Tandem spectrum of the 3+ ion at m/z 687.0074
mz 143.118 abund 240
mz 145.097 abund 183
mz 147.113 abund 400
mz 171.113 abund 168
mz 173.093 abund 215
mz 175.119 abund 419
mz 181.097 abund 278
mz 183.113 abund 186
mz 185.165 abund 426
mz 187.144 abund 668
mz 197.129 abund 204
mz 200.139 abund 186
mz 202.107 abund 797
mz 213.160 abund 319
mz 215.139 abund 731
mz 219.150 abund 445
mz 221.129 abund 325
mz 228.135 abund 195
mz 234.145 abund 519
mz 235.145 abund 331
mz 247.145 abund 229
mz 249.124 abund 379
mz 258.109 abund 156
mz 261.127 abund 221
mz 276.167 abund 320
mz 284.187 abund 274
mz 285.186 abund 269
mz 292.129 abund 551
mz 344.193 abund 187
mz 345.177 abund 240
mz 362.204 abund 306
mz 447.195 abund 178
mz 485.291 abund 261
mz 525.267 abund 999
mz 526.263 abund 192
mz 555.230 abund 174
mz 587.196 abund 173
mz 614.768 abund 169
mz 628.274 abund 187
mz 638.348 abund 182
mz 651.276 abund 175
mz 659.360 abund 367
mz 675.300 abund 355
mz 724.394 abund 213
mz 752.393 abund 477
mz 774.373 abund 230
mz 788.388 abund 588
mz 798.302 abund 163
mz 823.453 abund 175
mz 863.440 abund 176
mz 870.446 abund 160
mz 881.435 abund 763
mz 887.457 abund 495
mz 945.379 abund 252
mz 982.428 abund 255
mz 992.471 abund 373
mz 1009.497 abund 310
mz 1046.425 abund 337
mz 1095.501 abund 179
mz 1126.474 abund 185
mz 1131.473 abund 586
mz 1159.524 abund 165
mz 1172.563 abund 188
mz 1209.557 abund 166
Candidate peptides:
1) LVLM[Oxidation]ADEVYQENIYQSK, 99%
Modifications: oxidation on M4; Calculated mass: 2057.9980 Da; Precursor error: +1.2 ppm; Share of listed intensity explained: 36%; Bonds covered: 11 of 16; From protein: Nicotinanamine aminotransferase A (OsNAAT1, D7G750); Position in protein: 247-263; Organism: Ectocarpus siliculosus; Precursor neutral mass: 2058.000 Da; Order not shown by the fragments: L1-V2, L3-E7
Assigned peaks: y1 147.113, y3-NH3(2+) 173.093, a2 185.165, b2 213.160, y2 234.145, y3-H2O 344.193, y3-NH3 345.177, y3 362.204, y4 525.267, y5 638.348, b7-CH4SO 724.394, y6 752.393, b7 788.388, b8-CH4SO 823.453, y7 881.435, b8 887.457, y8-NH3 992.471, y8 1009.497, y9 1172.563

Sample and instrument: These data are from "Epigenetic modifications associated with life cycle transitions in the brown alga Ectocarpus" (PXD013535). The sample was prepared from Ectocarpus siliculosus. Recorded for this sample: strain: Ec32; material: histones from isolated nuclei; extract: acid-extracted histones, SDS-PAGE gel band, protease digest. Digestion of the proteins employed trypsin. Instrument: Q Exactive HF-X; fragmentation: HCD.